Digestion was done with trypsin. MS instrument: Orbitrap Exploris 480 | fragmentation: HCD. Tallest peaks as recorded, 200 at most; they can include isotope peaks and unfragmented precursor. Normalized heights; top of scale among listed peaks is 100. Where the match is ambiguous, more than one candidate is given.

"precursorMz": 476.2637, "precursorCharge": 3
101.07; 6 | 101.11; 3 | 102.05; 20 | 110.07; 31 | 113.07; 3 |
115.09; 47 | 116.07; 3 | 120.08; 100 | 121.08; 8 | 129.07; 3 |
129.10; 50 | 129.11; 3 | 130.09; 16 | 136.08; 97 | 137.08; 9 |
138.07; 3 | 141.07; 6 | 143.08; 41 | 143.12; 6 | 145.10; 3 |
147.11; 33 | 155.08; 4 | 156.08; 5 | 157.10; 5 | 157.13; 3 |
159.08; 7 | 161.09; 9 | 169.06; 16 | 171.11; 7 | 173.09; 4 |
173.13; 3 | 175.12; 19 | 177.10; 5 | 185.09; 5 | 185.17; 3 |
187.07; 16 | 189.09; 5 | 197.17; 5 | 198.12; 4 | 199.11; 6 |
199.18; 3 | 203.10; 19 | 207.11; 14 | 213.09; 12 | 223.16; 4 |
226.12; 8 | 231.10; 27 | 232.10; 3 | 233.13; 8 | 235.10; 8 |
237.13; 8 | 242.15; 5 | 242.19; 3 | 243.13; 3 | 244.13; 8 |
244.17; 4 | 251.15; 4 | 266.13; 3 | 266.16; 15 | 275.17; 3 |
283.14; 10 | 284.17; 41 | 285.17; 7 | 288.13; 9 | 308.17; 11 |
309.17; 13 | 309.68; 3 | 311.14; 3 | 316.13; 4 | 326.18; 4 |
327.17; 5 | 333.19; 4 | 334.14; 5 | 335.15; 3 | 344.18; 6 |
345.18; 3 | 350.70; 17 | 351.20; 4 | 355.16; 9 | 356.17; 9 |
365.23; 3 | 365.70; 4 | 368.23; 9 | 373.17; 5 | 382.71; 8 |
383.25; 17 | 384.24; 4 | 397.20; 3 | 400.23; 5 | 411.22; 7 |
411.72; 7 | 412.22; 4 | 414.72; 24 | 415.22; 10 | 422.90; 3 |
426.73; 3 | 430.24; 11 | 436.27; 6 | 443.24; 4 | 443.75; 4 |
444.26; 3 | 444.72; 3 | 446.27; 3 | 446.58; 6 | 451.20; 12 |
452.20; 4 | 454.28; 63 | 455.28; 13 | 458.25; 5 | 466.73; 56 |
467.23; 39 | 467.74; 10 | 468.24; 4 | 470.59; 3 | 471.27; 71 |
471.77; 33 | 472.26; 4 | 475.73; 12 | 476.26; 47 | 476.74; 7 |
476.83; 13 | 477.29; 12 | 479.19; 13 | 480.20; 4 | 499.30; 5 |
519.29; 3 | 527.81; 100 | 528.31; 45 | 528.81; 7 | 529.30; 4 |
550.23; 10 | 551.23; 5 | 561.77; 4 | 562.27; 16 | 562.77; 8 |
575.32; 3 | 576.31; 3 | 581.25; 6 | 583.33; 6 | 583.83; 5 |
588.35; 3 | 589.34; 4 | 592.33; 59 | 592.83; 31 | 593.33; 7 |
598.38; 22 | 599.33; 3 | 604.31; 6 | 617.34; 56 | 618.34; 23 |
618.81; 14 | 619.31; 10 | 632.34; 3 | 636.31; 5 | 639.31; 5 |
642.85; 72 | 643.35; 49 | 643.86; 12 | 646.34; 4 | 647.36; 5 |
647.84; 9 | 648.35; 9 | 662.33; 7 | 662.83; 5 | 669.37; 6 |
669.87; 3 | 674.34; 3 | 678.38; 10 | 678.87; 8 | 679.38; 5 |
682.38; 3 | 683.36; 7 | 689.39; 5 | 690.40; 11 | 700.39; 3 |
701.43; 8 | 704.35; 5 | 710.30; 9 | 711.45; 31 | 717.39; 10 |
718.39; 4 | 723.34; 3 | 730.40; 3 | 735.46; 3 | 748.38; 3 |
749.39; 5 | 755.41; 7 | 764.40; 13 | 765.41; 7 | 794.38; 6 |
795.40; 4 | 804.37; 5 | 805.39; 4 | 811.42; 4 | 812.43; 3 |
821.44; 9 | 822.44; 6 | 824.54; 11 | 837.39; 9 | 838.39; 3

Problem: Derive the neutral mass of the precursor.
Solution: By the relation M = (m/z − 1.00728) × 3, M is 1425.769 Da.

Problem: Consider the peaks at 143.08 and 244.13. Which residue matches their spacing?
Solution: The difference is 101.05, which corresponds to threonine (T), residue mass 101.05.

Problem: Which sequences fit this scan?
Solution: AATEILQGGRPGTR
P(correct): 0.99

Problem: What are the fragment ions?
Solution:
m/z 527.81: y10^2+
m/z 642.85: y12^2+
m/z 471.27: y9^2+
m/z 592.33: y11^2+
m/z 643.35: y12^2+ isotope
m/z 115.09: a2
m/z 476.26: parent^3+
m/z 528.31: y10^2+ isotope
m/z 143.08: b2
m/z 471.77: y9^2+ isotope
m/z 592.83: y11^2+ isotope
m/z 414.72: y8^2+
m/z 102.05: immonium E
m/z 175.12: y1
m/z 350.70: y7^2+
m/z 207.11: y4-NH3^2+
m/z 643.86: y12^2+ 2nd isotope
m/z 430.24: y4
m/z 678.38: y13^2+
m/z 415.22: y8^2+ isotope
m/z 355.16: b4-H2O
m/z 244.13: b3
m/z 226.12: b3-H2O
m/z 528.81: y10^2+ 2nd isotope
m/z 683.36: y7-NH3
m/z 593.33: y11^2+ 2nd isotope
m/z 101.07: immonium Q
m/z 344.18: int. TEI
m/z 583.33: y11-H2O^2+
m/z 669.37: y13-H2O^2+
m/z 373.17: b4
m/z 583.83: y11-H2O^2+ isotope
m/z 811.42: y8-NH3
m/z 351.20: y7^2+ isotope
m/z 333.19: y3
m/z 576.31: b12^2+
m/z 470.59: parent-NH3^3+
m/z 812.43: y8-NH3 isotope
m/z 700.39: y7
m/z 519.29: y10-NH3^2+
m/z 669.87: y13-H2O^2+ isotope
m/z 129.11: immonium R
m/z 345.18: a4

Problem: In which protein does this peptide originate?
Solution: PadR family transcriptional regulator (RL3559, Q1MDD0, Rhizobium johnstonii), residues 177 to 190 (other genes whose proteins hold it: 5).